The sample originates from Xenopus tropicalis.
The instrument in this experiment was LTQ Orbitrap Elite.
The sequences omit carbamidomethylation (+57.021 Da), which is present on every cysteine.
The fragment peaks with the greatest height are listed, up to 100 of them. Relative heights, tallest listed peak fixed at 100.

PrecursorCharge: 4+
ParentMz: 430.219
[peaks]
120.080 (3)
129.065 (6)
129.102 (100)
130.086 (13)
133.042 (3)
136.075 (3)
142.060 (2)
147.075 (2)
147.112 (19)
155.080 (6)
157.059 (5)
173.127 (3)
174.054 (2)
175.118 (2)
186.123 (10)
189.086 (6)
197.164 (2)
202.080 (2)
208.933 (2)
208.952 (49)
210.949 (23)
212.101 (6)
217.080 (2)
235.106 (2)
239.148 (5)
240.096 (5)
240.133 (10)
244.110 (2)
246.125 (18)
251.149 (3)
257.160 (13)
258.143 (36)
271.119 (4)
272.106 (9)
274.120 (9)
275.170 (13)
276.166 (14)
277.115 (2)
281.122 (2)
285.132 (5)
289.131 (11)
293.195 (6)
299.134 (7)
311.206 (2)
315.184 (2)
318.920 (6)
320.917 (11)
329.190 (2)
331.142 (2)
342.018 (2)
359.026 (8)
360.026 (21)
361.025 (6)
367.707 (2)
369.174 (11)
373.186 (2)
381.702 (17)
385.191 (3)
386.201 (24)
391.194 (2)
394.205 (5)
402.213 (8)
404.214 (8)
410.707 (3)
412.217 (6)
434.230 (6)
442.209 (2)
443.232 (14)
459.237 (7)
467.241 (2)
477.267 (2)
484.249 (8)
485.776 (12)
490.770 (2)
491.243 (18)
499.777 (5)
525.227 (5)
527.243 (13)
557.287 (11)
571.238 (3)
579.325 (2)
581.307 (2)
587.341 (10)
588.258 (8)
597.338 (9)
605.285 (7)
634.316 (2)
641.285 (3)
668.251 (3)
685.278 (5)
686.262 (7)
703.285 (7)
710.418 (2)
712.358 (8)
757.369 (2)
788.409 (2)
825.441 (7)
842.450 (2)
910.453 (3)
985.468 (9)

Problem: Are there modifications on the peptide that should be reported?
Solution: No modifications to list.

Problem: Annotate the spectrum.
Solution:
147.112: y1
275.170: y2
404.214: y3
491.243: y4
246.125: y4²⁺
605.285: y5
289.131: b2
402.213: b3
459.237: b4
443.232: b9²⁺
499.777: b10²⁺
557.287: b11²⁺
129.102: y1-H2O
130.086: y1-NH3
257.160: y2-H2O
258.143: y2-NH3
386.201: y3-H2O
588.258: y5-NH3
703.285: y6-NH3
271.119: b2-H2O
272.106: b2-NH3
385.191: b3-NH3
442.209: b4-NH3
434.230: b9-H2O²⁺
490.770: b10-H2O²⁺
202.080: internal GGS
212.101: internal PGG
299.134: internal PGGS
331.142: internal CIG
412.217: internal PGGSL
527.243: internal PGGSLD
133.042: imm(C(cam))

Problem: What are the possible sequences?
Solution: KCIGKPGGSLDNSEQK
Reliability: firm
Other possibilities: none in contention

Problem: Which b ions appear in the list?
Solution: b2, b3, b4, b9, b10 and b11.

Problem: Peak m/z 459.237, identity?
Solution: At m/z 459.237 the ion is b4, which denotes the first 4 residues (KCIG), charge 1+.

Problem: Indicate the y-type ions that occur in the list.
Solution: y1, y2, y3, y4 and y5.